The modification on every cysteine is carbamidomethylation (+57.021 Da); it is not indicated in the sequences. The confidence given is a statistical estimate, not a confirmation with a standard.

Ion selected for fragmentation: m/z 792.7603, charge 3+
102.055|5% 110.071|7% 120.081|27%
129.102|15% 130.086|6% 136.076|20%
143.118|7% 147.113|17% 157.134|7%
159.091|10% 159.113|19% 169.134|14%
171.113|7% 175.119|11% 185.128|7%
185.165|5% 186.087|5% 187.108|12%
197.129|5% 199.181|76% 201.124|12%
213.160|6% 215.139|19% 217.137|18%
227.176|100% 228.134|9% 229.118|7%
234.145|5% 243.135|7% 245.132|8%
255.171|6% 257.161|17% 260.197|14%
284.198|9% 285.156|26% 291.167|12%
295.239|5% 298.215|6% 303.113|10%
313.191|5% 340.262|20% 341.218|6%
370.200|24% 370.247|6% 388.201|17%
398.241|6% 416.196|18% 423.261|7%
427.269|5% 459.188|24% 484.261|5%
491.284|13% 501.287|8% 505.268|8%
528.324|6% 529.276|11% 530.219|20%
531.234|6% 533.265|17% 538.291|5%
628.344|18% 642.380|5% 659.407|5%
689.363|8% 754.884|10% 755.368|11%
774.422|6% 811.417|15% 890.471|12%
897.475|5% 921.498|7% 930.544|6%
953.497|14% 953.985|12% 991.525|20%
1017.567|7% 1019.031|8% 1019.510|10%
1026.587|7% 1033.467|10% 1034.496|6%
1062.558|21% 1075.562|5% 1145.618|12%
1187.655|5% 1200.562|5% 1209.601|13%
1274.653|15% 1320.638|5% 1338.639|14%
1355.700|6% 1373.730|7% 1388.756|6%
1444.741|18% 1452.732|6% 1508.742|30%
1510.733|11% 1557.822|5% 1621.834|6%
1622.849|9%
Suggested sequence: LLIMGGGIIGLEM(+15.99)ATVYHSLGSK (prob. 99%)
Mods: oxidation on M13 | Chemical formula: C106H178N26O31S2 | Share of listed intensity explained: 48% | Backbone bonds with an ion: 16 of 22 | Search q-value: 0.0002 | Taxon: Vibrio cholerae | Residues the ladder does not order: G6-I8, G10-L11, V16-Y17, S19-L20
Labelled peaks:
m/z 147.113: y1 +K
m/z 234.145: y2 +S
m/z 291.167: y3 +G
m/z 491.284: y5 +SL
m/z 628.344: y6 +H
m/z 890.471: y8 +VY
m/z 991.525: y9 +T
m/z 1062.558: y10 +A
m/z 1209.601: y11 +M(+15.99)
m/z 1338.639: y12 +E
m/z 1508.742: y14 +GL
m/z 754.884: y14²⁺
m/z 1621.834: y15 +I
m/z 811.417: y15²⁺
m/z 953.497: y19²⁺
m/z 1019.031: y20²⁺ +M
m/z 1075.562: y21²⁺ +I
m/z 227.176: b2 +LL
m/z 340.262: b3 +I
m/z 528.324: b5 +MG
m/z 129.102: y1-H2O
m/z 130.086: y1-NH3
m/z 1320.638: y12-H2O
m/z 1444.741: y14-CH4SO
m/z 921.498: y19-CH4SO²⁺
m/z 199.181: a2
m/z 228.134: GGI internal
m/z 284.198: GII internal
m/z 285.156: GGGI internal
m/z 303.113: MGGG internal
m/z 341.218: GGII internal
m/z 102.055: immonium E
m/z 110.071: immonium H
m/z 136.076: immonium Y
m/z 1622.849: y15 iso1

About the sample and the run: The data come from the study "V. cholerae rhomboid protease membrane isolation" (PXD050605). Species sampled: Vibrio cholerae O1 biovar El Tor str. N16961. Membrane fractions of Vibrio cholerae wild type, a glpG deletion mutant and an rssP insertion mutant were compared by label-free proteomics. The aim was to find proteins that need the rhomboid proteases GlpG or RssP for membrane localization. Recorded for this sample: strain: N16961; material: membrane fraction; fraction: gel band 10. Protease: trypsin. MS/MS acquired on Orbitrap Fusion Lumos.